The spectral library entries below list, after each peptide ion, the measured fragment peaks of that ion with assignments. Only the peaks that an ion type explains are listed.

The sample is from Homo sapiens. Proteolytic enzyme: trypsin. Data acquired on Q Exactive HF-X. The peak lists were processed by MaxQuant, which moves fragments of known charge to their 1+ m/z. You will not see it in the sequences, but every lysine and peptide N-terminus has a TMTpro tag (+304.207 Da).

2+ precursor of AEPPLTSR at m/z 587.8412
(670.389 1.00) = y_6,
(1174.677 0.50) = p,
(505.295 0.35) = b_2,
(175.119 0.24) = y_1,
(653.362 0.23) = y_6-17,
(376.252 0.10) = b_1,
(602.348 0.10) = b_3,
(652.379 0.06) = y_6-18,
(158.093 0.06) = y_1-17,
(409.245 0.05) = int. PPLT,
(305.214 0.05) = whole tag,
(308.197 0.05) = int. PPL,
(812.485 0.04) = b_5,
(477.300 0.04) = a_2,
(262.151 0.04) = y_2,
(112.087 0.04) = imm. R-17,
(245.124 0.04) = y_2-17,
(346.172 0.04) = y_3-17,
(363.199 0.03) = y_3,
(348.256 0.03) = a_1,
(573.336 0.03) = y_5,
(799.433 0.03) = y_7,
(496.277 0.02) = int. PPLTS,
(312.191 0.02) = int. PLT,
(556.310 0.02) = y_5-17,
(784.491 0.02) = a_5,
(294.181 0.01) = int. PLT-18
Confidence: 99%